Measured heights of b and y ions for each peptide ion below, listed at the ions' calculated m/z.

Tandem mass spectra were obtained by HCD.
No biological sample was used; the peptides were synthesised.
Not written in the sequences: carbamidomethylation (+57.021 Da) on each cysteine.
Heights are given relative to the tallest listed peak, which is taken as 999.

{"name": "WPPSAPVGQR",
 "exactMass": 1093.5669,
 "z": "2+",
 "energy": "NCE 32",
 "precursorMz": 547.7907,
 "masses": [175.119, 284.139, 303.178, 360.199, 381.192, 406.225, 454.751, 459.267, 468.224, 556.320, 627.357, 714.389, 811.442],
 "heights": [139, 153, 20, 16, 26, 139, 674, 11, 10, 138, 45, 93, 999],
 "label": ["y1", "b2", "y2", "y3", "b3", "y8^2", "y9^2", "y4", "b4", "y5", "y6", "y7", "y8"]}

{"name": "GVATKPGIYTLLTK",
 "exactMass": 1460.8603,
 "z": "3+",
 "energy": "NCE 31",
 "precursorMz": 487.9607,
 "masses": [147.113, 157.097, 228.134, 248.160, 361.245, 474.329, 503.303, 567.350, 575.376, 611.351, 617.874, 653.392, 724.435, 738.440, 908.545, 1005.598, 1133.693],
 "heights": [265, 442, 77, 140, 73, 53, 161, 279, 106, 37, 70, 795, 38, 120, 74, 999, 33],
 "label": ["y1", "b2", "b3", "y2", "y3", "y4", "y9^2", "y10^2", "y5", "b7", "y11^2", "y12^2", "b8", "y6", "y8", "y9", "y10"]}

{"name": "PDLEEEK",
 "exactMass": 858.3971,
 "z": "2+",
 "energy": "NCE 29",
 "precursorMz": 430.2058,
 "masses": [147.113, 213.087, 276.155, 326.171, 405.198, 455.214, 534.241, 584.256, 647.325, 762.352],
 "heights": [456, 476, 243, 145, 127, 65, 181, 43, 450, 999],
 "label": ["y1", "b2", "y2", "b3", "y3", "b4", "y4", "b5", "y5", "y6"]}

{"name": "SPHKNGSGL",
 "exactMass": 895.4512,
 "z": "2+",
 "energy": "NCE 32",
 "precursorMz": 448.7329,
 "masses": [132.102, 185.092, 189.123, 276.155, 311.159, 322.151, 354.675, 356.690, 383.186, 405.217, 575.315, 712.374, 765.364, 809.426],
 "heights": [201, 170, 197, 33, 20, 73, 31, 999, 39, 351, 286, 323, 27, 25],
 "label": ["y1", "b2", "y2", "y3", "b6^2", "b3", "b7^2", "y7^2", "b8^2", "y8^2", "y6", "y7", "b8", "y8"]}

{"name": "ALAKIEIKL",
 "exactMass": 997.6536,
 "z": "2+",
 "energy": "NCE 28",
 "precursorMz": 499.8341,
 "masses": [132.102, 185.128, 256.166, 260.197, 313.697, 372.255, 373.281, 384.261, 407.773, 434.287, 464.315, 497.345, 502.324, 615.408, 626.387, 739.471, 743.503, 814.540, 867.566, 927.624],
 "heights": [221, 693, 129, 592, 9, 101, 313, 102, 575, 132, 313, 262, 155, 335, 834, 999, 275, 785, 73, 29],
 "label": ["y1", "b2", "b3", "y2", "b6^2", "y6^2", "y3", "b4", "y7^2", "b8^2", "y8^2", "b5", "y4", "y5", "b6", "b7", "y6", "y7", "b8", "y8"]}